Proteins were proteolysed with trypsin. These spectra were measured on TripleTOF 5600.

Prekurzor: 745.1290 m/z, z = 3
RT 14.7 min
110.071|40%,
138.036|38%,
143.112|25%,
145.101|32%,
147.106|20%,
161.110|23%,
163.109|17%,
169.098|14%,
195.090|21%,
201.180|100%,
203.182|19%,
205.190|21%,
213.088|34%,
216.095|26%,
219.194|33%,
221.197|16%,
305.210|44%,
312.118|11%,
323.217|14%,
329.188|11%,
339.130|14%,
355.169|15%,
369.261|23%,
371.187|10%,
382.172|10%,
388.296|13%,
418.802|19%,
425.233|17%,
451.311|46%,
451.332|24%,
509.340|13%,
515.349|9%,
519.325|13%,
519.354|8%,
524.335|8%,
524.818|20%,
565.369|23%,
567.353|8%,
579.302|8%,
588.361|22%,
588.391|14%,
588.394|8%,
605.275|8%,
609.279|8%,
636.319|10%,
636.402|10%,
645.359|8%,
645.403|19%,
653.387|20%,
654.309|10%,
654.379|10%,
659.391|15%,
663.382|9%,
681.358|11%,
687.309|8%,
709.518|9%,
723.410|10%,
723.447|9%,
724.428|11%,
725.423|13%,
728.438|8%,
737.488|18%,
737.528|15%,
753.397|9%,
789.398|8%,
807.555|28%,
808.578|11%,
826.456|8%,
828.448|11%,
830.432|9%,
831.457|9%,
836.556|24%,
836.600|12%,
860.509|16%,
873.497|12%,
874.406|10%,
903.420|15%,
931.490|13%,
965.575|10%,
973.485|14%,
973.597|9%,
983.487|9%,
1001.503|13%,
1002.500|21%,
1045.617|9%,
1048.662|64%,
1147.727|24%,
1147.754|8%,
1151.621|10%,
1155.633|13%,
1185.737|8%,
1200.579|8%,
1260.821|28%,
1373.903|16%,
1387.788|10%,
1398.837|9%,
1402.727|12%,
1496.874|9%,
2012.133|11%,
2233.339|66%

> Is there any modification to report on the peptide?
Yep: an iTRAQ 8-plex tag on the N-terminus, an iTRAQ 8-plex tag on K1 and an iTRAQ 8-plex tag on K12.

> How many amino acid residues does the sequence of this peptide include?
Residue count: 12.

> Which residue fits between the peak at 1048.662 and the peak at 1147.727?
Delta = 99.065; match: valine (V) (residue mass 99.068).

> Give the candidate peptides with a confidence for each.
(+304.21)-K(+304.21)VPDVLLNTGHK(+304.21) (high, 99%)

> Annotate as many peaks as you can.
110.071 = imm H, 369.261 = b(1)++, 418.802 = b(2)++, 451.311 = y(1), 565.369 = b(5)-H2O++, 645.403 = y(3), 709.518 = a(1), 728.438 = y(4)-H2O, 808.578 = a(2), 1048.662 = b(4), 1147.727 = b(5), 1185.737 = y(8), 1260.821 = b(6), 1373.903 = b(7), 1496.874 = y(11)

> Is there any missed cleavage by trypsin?
Total missed: 1 (after K1).

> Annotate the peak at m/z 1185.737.
m/z 1185.737 is labelled y(8), which refers to the last 8 residues (VLLNTGHK), charge 1+.

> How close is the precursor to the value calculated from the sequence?
Error -3.2 ppm vs. calculated m/z 745.1313.